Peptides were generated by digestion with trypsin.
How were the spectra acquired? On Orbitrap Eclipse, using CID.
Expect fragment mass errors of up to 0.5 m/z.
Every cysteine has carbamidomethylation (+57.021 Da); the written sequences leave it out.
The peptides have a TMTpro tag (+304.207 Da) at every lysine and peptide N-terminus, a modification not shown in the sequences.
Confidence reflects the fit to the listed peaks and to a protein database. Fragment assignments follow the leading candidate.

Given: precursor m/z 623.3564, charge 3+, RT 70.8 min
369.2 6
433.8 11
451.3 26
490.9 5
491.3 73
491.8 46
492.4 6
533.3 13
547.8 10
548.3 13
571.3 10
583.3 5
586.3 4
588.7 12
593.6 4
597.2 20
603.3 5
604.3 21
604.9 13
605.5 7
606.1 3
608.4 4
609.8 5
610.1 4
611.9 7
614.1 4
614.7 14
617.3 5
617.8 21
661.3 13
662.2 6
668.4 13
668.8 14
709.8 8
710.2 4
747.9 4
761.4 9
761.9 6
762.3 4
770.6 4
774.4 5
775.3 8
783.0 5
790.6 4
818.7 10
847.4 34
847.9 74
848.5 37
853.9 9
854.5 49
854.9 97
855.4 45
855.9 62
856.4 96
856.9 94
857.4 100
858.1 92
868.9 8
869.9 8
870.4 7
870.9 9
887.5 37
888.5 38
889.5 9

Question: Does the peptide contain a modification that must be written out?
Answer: No modifications to list.

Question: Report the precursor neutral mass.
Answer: 1867.047 Da, which is the difference m/z − 1.00728 multiplied by 3.

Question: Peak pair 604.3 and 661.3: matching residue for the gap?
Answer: Delta = 57.0; match: glycine (G) (residue mass 57.0).

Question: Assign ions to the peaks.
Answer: 533.3 -> y4, 604.3 -> y5 +A, 661.3 -> y6 +G, 774.4 -> y7 +I, 887.5 -> y8 +I, 433.8 -> b2^2 +KE, 491.3 -> b3^2 +D, 547.8 -> b4^2 +I, 604.9 -> b5^2 +I, 668.8 -> b7^2 +GA, 761.4 -> b8^2 +W, 847.9 -> b10^2 +GD, 617.8 -> precursor-18^3, 662.2 -> y6+i

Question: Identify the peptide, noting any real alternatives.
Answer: KEDIIGAWGDR (99%)

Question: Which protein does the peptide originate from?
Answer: Transcriptional regulator, TetR family (KY5_1057c, A0A291Q3L1), residues 63 to 73.